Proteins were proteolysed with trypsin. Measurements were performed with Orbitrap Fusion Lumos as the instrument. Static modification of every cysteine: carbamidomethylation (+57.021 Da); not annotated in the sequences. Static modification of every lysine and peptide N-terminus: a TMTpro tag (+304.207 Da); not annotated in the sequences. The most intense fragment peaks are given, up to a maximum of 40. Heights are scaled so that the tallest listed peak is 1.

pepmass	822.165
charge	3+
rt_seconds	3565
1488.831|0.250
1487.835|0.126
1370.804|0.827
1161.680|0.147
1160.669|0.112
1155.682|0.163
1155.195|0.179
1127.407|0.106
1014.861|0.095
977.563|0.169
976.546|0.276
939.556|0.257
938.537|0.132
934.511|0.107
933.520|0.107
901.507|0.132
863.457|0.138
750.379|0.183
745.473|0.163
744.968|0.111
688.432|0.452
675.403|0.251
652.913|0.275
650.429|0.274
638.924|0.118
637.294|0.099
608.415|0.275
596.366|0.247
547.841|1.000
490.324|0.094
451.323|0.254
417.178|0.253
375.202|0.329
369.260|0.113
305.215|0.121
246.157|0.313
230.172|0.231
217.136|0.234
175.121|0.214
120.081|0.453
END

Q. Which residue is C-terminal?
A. Residue: arginine (R).

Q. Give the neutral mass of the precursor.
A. The m/z less the proton mass (1.00728), all multiplied by 3, is 2463.473 Da.

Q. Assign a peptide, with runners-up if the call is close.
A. KIEDPLAILILFDEAR
Chance of being right: 99%

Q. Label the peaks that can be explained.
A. 547.84 b4 2+ | 1370.80 y12 | 120.08 F immonium | 688.43 b7 2+ | 375.20 y3 | 246.16 y2 | 976.55 y8 | 652.91 b6 2+ | 596.37 b5 2+ | 175.12 y1 | 750.38 y6 | 745.47 b8 2+ 13C | 1161.68 y10 13C | 863.46 y7 | 305.22 whole tag | 369.26 b1 2+ | 1160.67 y10 | 744.97 b8 2+ | 637.29 y5 | 490.32 b3 2+

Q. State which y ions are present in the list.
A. y1, y2, y3, y5, y6, y7, y8, y10 and y12.

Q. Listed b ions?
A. b1, b3, b4, b5, b6, b7 and b8.